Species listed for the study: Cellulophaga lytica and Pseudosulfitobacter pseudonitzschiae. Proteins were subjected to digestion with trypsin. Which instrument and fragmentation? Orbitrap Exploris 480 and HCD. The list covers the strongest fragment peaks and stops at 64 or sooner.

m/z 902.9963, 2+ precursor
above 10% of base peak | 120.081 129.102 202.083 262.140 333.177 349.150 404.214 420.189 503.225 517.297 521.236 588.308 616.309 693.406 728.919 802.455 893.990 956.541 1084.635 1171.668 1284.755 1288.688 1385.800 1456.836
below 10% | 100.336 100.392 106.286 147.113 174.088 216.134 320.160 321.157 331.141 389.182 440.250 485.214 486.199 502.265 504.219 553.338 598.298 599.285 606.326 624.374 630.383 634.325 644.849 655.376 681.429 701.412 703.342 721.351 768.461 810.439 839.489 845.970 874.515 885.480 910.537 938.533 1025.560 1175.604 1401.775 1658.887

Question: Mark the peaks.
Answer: [(956.541, "y10"), (1171.668, "y12"), (503.225, "b5-H2O"), (349.150, "b3"), (404.214, "y4"), (616.309, "b6-H2O"), (1284.755, "y13"), (1084.635, "y11"), (521.236, "b5"), (1385.800, "y14"), (893.990, "precursor-H2O++"), (420.189, "b4"), (120.081, "F immonium"), (333.177, "y3"), (262.140, "y2"), (802.455, "y16++"), (693.406, "y14++"), (202.083, "b2"), (1456.836, "y15"), (517.297, "y5"), (129.102, "y1-H2O"), (588.308, "b12++"), (1288.688, "b13"), (728.919, "y15++"), (147.113, "y1"), (1175.604, "b12"), (331.141, "b3-H2O"), (634.325, "b6"), (845.970, "y17++"), (630.383, "y6"), (216.134, "int SK"), (703.342, "b7-H2O"), (1401.775, "b14"), (440.250, "int PSAAL"), (721.351, "b7"), (553.338, "int PSAALI"), (321.157, "a3"), (644.849, "b13++"), (320.160, "int FAT"), (1658.887, "b17"), (606.326, "a6"), (938.533, "y10-H2O"), (174.088, "a2")]

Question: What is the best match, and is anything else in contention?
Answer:
  NSFATISKPSAALIAADK [firm]